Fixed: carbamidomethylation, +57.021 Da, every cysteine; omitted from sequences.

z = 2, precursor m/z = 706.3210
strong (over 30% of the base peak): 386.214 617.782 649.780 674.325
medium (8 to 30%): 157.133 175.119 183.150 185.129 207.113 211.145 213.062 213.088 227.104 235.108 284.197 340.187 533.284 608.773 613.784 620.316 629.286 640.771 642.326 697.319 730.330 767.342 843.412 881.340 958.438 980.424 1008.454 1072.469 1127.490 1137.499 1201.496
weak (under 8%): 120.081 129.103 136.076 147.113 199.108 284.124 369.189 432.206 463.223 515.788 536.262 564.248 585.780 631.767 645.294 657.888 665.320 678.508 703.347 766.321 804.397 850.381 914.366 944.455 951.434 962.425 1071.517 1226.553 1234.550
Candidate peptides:
  LPEGTM(ox)M(ox)SFPNR | 99%
Mods: oxidation on M6 and oxidation on M7 | Theoretical neutral mass: 1410.6272 Da | Intensity explained: 58% | Bond coverage: 8 of 11 | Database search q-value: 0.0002 | Protein: Galectin (lgals2b, A0AB32TSX7) | Position in protein: 102-113 | Species: Danio rerio | Observed mass: 1410.627 Da | Order not fixed by the main ion series: G4-M6, P10-N11
Peak identities: 175.119 -> y1 | 386.214 -> y3 | 533.284 -> y4 | 620.316 -> y5 | 767.342 -> y6 | 1072.469 -> y9 | 1201.496 -> y10 | 649.780 -> y11++ | 211.145 -> b2 | 340.187 -> b3 | 645.294 -> b6 | 369.189 -> y3-NH3 | 951.434 -> y8-CH4SO | 1008.454 -> y9-CH4SO | 1137.499 -> y10-CH4SO | 1234.550 -> y11-CH4SO | 617.782 -> y11-CH4SO++ | 640.771 -> y11-H2O++ | 962.425 -> b9-CH4SO | 183.150 -> a2 | 674.325 -> p-CH4SO++ | 697.319 -> p-H2O++ | 284.124 -> int PEG | 120.081 -> immonium F

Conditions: Species of origin: Danio rerio. Experimental condition: material: gastrointestinal tract. The enzyme used for digestion was trypsin. Instrument: Q Exactive HF (fragmentation by HCD).